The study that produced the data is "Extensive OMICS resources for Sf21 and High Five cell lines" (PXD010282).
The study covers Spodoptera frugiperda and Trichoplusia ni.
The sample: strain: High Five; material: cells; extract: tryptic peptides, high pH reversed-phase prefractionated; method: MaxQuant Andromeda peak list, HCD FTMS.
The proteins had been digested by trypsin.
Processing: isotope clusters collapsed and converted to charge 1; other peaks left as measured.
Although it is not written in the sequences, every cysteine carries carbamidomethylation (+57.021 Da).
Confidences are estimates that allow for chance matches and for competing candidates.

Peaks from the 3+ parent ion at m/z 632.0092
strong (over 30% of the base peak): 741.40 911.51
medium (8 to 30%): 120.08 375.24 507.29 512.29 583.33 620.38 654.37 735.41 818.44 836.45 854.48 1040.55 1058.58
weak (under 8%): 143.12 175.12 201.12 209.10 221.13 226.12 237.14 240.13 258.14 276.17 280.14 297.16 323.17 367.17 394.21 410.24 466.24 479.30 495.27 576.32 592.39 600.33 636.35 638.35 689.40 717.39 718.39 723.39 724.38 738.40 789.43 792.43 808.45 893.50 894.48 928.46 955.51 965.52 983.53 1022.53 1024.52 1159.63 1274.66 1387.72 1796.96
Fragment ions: 120.08: imm(F), 175.12: y1, 201.12: int IS, 209.10: int AH, 226.12: int PQ, 237.14: int HV, 240.13: int GIS-H2O, 258.14: int GIS, 276.17: y2, 280.14: int AAH, 297.16: int PQA, 323.17: b3, 367.17: int SAAH, 375.24: y3, 394.21: b4, 410.24: int PQAL, 479.30: a5, 495.27: y4-NH3, 507.29: b5, 512.29: y4, 583.33: y5, 592.39: a6, 620.38: b6, 638.35: int PQALLD, 654.37: y6, 717.39: b7-H2O, 723.39: y7-H2O, 735.41: b7, 741.40: y7, 818.44: b8-H2O, 836.45: b8, 854.48: y8, 893.50: y9-H2O, 894.48: y9-NH3, 911.51: y9, 983.53: b9, 1022.53: b10-H2O, 1040.55: b10, 1058.58: y10, 1159.63: y11, 1796.96: y17
ID: PPQALLDTFGISAAHVTR (confidence 99%)
Calculated mass: 1893.0108 Da
Precursor error: -2.7 ppm
Share of listed intensity explained: 92%
Backbone bonds with an ion: 16 of 17
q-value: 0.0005
Source protein: transketolase (LOC113499721, A0A7E5W6G7)
Location: 597-614
Organism: Trichoplusia ni